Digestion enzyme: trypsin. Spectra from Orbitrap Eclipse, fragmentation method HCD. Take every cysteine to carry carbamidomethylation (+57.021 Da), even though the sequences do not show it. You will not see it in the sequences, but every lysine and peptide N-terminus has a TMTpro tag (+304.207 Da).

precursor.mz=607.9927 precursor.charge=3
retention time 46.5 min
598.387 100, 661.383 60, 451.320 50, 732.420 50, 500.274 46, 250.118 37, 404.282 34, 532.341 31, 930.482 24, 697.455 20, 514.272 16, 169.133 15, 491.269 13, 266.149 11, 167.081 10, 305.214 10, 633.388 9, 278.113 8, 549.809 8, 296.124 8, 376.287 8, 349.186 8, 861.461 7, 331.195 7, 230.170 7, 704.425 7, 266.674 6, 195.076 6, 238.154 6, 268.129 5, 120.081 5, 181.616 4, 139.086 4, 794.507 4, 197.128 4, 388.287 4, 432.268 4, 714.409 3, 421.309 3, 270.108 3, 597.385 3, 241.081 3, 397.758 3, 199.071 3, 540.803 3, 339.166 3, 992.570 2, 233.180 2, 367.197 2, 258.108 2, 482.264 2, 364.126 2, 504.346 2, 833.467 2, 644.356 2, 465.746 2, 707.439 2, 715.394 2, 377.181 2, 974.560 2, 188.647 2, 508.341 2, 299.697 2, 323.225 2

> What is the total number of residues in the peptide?
It has 10 residues.

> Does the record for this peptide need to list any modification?
Yes, record phosphorylation on S6.

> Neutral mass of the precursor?
By the relation M = (m/z − 1.00728) × 3, M is 1820.956 Da.

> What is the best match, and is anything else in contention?
1. VQEAES[+79.9663]PVFK (very high)

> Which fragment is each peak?
451.320: y1 | 598.387: y2 | 299.697: y2^2 | 697.455: y3 | 794.507: y4 | 397.758: y4^2 | 404.282: b1 | 532.341: b2 | 661.383: b3 | 732.420: b4 | 861.461: b5 | 432.268: y5-H3PO4^2 | 992.570: y6-H3PO4 | 644.356: b3-NH3 | 714.409: b4-H2O | 715.394: b4-NH3 | 930.482: b6-H3PO4 | 376.287: a1 | 504.346: a2 | 633.388: a3 | 704.425: a4 | 833.467: a5 | 169.133: internal PV-CO | 197.128: internal PV | 258.108: internal QE | 364.126: internal S[+79.9663]PV | 120.081: Imm-F | 305.214: tag ion

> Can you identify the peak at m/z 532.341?
It is b2 at m/z 532.341: the first 2 residues (VQ), charge 1+.

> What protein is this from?
Sodium-dependent phosphate transporter 2 (SLC20A2, Q08357), residues 263 to 272.

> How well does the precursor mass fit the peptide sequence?
The calculated value is m/z 607.9930, and the resulting error is -0.4 ppm.